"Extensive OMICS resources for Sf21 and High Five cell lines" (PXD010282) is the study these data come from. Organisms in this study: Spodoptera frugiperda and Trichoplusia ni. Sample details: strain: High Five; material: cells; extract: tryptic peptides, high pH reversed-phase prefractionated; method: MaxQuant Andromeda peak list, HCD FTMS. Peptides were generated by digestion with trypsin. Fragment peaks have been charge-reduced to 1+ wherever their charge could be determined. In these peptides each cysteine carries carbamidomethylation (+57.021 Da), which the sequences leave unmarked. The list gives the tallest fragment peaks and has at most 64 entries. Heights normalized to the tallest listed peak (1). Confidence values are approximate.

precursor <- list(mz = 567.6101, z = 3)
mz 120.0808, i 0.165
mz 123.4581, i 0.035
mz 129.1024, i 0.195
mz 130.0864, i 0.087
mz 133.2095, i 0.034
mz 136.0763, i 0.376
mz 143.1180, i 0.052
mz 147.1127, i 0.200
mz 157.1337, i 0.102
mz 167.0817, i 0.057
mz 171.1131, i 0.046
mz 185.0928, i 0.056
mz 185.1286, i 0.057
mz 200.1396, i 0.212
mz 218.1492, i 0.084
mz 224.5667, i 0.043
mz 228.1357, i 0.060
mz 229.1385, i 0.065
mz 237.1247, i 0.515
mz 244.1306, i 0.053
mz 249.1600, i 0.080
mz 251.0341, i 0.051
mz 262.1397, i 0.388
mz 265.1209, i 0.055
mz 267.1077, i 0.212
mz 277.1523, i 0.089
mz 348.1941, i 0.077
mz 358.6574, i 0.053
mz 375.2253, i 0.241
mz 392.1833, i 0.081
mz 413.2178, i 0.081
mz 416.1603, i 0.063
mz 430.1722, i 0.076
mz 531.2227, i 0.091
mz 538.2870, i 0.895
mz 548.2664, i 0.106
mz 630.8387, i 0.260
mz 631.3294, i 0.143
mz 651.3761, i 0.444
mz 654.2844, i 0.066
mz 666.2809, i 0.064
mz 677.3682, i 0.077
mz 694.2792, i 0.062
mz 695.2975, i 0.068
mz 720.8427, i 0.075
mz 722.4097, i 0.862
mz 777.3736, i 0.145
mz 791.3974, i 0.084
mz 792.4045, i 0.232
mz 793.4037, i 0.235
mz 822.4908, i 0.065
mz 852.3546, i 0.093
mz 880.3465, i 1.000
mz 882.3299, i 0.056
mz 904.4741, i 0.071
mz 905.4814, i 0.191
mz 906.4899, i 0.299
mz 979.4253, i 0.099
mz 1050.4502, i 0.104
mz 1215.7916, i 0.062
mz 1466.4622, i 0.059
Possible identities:
#1 TYEHYN(+0.98)AVAIYLDK, probability 95%
Modifications: deamidation on N6
Molecular formula: C79H113N17O25
Explained intensity: 67%
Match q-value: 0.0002
Precursor neutral mass: 1699.808 Da
Stretches of unproven order: T1-Y2, E3-H4, N6-A7
Annotation: [(129.1024, "y1-H2O"), (130.0864, "y1-NH3"), (136.0763, "Imm-Y"), (143.1180, "AV-CO internal"), (147.1127, "y1"), (157.1337, "AI-CO internal"), (171.1131, "AV internal"), (185.1286, "AI internal"), (237.1247, "a2"), (244.1306, "y2-H2O"), (249.1600, "IY-CO internal"), (262.1397, "y2"), (265.1209, "b2"), (267.1077, "EH internal"), (277.1523, "IY internal"), (348.1941, "AIY internal"), (375.2253, "y3"), (392.1833, "YLD internal"), (416.1603, "HYN(+0.98) internal"), (430.1722, "YEH internal"), (531.2227, "b4"), (538.2870, "y4"), (651.3761, "y5"), (694.2792, "b5"), (722.4097, "y6"), (791.3974, "y13-H2O(2+)"), (852.3546, "a7"), (880.3465, "b7"), (979.4253, "b8"), (1050.4502, "b9")]